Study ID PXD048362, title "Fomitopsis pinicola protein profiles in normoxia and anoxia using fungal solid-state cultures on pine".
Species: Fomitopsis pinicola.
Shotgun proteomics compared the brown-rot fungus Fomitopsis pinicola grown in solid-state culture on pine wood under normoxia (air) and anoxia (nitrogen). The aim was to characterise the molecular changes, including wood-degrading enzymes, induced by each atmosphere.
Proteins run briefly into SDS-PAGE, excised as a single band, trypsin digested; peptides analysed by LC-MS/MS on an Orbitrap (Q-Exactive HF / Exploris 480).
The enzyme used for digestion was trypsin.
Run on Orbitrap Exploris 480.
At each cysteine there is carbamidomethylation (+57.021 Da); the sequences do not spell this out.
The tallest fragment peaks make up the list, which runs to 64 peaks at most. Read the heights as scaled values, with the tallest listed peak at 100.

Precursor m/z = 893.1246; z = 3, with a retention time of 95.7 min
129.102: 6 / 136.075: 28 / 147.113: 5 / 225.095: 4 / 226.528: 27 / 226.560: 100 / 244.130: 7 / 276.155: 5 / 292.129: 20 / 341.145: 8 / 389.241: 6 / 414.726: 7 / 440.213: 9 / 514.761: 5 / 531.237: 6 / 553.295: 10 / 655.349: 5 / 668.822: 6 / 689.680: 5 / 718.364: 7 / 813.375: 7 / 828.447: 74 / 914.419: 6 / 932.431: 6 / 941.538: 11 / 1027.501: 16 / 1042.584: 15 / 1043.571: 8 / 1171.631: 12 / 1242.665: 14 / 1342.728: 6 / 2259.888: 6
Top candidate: SGVESAGGSVTIYQVAETLPQDVLEK
Estimated probability: 0.90
Modifications: none
Formula: C116H189N29O43
Calculated monoisotopic mass: 2676.3494 Da
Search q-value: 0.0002
From protein: Flavodoxin-like domain-containing protein (FOMPIDRAFT_100095, S8FHW4)
Neutral mass: 2676.352 Da
Interpreted peaks:
129.102: 6 (y1-H2O) / 136.075: 28 (immonium Y) / 147.113: 5 (y1) / 225.095: 4 (none) / 226.528: 27 (none) / 226.560: 100 (none) / 244.130: 7 (b3) / 276.155: 5 (y2) / 292.129: 20 (int. YQ) / 341.145: 8 (int. PQD) / 389.241: 6 (y3) / 414.726: 7 (y7^2+) / 440.213: 9 (int. PQDV) / 514.761: 5 (none) / 531.237: 6 (b6) / 553.295: 10 (none) / 655.349: 5 (none) / 668.822: 6 (none) / 689.680: 5 (none) / 718.364: 7 (none) / 813.375: 7 (b10-H2O) / 828.447: 74 (y7) / 914.419: 6 (b11-H2O) / 932.431: 6 (b11) / 941.538: 11 (y8) / 1027.501: 16 (b12-H2O) / 1042.584: 15 (y9) / 1043.571: 8 (none) / 1171.631: 12 (y10) / 1242.665: 14 (y11) / 1342.728: 6 (none) / 2259.888: 6 (none)